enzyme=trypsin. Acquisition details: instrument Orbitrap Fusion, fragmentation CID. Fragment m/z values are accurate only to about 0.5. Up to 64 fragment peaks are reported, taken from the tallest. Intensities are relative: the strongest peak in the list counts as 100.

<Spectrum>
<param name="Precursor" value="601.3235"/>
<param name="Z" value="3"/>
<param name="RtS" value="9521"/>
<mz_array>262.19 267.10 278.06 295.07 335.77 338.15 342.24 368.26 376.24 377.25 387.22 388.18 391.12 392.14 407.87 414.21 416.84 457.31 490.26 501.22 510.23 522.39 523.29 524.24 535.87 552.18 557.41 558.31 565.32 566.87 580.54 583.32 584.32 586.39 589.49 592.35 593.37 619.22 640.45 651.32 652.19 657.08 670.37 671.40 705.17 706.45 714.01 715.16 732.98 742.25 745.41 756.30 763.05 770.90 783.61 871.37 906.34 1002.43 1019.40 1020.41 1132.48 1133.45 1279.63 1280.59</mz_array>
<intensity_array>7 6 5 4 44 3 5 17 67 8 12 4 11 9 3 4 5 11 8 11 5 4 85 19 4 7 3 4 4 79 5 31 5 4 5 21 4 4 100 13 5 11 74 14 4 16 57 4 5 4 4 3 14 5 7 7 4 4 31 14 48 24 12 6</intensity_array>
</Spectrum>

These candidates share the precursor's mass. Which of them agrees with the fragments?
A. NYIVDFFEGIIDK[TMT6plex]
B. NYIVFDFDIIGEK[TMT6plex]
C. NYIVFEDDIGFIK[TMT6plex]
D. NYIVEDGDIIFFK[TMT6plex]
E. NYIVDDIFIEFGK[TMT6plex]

D, namely NYIVEDGDIIFFK[TMT6plex]. The b and y ions that match come to 8 for A, 9 for B, 8 for C, 19 for D and 8 for E.

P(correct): 99%
Assignments:
b11++ 640.45
y2 523.29
b10++ 566.87
y3 670.37
y1 376.24
b12++ 714.01
b10 1132.48
y3++ 335.77
b9 1019.40
y8-H2O++ 583.32
b10 M+1 1133.45
y8++ 592.35
y2 M+1 524.24
y10++ 706.45
b9 M+1 1020.41
y11++ 763.05
y3 M+1 671.40
b11 1279.63
b7-H2O++ 387.22
y9++ 657.08
b9-H2O++ 501.22
b3 391.12
y1 M+1 377.25
b4 490.26
y2++ 262.19
b11 M+1 1280.59
b2 278.06
b9++ 510.23
b9-NH3 1002.43
b5 619.22
b8 906.34